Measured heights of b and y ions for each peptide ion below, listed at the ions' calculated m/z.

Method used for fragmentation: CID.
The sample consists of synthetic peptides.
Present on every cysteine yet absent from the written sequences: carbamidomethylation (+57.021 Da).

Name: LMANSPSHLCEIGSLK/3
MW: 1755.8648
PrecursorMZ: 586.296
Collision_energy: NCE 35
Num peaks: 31
174.118 1 y(3)++
245.132 60 b(2)
260.197 2 y(2)
316.169 17 b(3)
347.229 1 y(3)
404.250 3 y(4)
419.697 3 b(8)++
430.212 11 b(4)
460.250 5 y(8)++
476.239 3 b(9)++
517.244 10 b(5)
517.334 10 y(5)
528.779 4 y(9)++
556.255 17 b(10)++
572.295 9 y(10)++
620.776 60 b(11)++
620.821 60 y(11)++
646.377 2 y(6)
664.337 70 y(12)++
677.318 1 b(12)++
721.359 144 y(13)++
749.345 25 b(14)++
756.877 999 y(14)++
806.408 7 y(7)
822.398 93 y(15)++
838.388 3 b(8)
919.492 2 y(8)
951.472 1 b(9)
1111.502 1 b(10)
1240.545 2 b(11)
1240.635 2 y(11)

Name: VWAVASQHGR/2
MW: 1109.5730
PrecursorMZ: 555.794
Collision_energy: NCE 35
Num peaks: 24
175.119 39 y(1)
232.140 56 y(2)
286.155 406 b(2)
292.649 10 y(5)++
328.167 39 y(6)++
357.192 495 b(3)
369.199 173 y(3)
377.701 70 y(7)++
413.220 464 y(8)++
440.227 22 b(8)++
456.261 146 b(4)
468.738 29 b(9)++
497.258 163 y(4)
506.260 429 y(9)++
527.298 220 b(5)
584.290 499 y(5)
614.330 18 b(6)
655.327 937 y(6)
742.388 52 b(7)
754.395 571 y(7)
825.433 999 y(8)
879.447 68 b(8)
936.469 47 b(9)
1011.512 5 y(9)

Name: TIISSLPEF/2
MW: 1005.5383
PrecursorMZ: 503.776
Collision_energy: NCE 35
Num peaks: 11
166.086 999 y(1)
215.139 155 b(2)
295.129 69 y(2)
328.223 107 b(3)
392.182 812 y(3)
415.255 48 b(4)
615.371 512 b(6)
679.330 108 y(6)
712.424 159 b(7)
792.414 146 y(7)
841.467 971 b(8)